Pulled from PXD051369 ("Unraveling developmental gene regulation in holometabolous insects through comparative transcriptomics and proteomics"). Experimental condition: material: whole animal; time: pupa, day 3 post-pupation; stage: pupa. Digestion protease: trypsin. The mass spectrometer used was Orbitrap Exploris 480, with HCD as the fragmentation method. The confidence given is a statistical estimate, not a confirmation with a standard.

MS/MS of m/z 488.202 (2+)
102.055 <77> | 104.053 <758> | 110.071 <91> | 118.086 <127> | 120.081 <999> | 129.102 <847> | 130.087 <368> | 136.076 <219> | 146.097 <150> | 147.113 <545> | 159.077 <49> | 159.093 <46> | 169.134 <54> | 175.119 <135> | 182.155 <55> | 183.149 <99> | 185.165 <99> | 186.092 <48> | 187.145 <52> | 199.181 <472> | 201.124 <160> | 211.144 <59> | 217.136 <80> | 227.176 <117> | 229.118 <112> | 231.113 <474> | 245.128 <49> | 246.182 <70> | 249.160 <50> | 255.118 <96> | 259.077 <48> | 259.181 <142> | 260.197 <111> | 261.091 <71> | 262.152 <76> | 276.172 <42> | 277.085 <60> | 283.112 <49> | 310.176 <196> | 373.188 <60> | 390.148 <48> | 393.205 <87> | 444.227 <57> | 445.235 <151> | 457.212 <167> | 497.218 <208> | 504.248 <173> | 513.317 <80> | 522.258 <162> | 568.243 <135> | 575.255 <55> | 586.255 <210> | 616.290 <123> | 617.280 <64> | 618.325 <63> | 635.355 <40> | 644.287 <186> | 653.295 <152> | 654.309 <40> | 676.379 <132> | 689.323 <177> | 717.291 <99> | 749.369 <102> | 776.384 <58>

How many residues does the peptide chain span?
The peptide has 7 residues.

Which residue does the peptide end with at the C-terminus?
K, lysine.

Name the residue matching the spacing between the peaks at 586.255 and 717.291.
The gap comes to 131.036. The residue that fits is methionine (M), residue mass 131.040.

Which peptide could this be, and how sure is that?
[-17.0265]-QFMEM[+15.9949]YK
Reliability: 99%
Could also be: nothing close

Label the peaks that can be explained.
147.113 (y1); 310.176 (y2); 457.212 (y3); 586.255 (y4); 717.291 (y5); 390.148 (b3); 129.102 (y1-H2O); 130.087 (y1-NH3); 522.258 (y4-CH4SO); 568.243 (y4-H2O); 653.295 (y5-CH4SO); 231.113 (a2); 259.077 (int. EM[+15.9949]-H2O); 261.091 (int. ME); 277.085 (int. EM[+15.9949]); 102.055 (immonium E); 104.053 (immonium M); 120.081 (immonium F); 136.076 (immonium Y)

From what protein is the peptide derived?
Sex-specific storage-protein 1 (SP1, P09179), residues 84 to 90 (not unique: other genes encoding it, 1).

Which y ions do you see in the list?
y1, y2, y3, y4 and y5.

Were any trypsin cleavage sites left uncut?
The peptide contains none.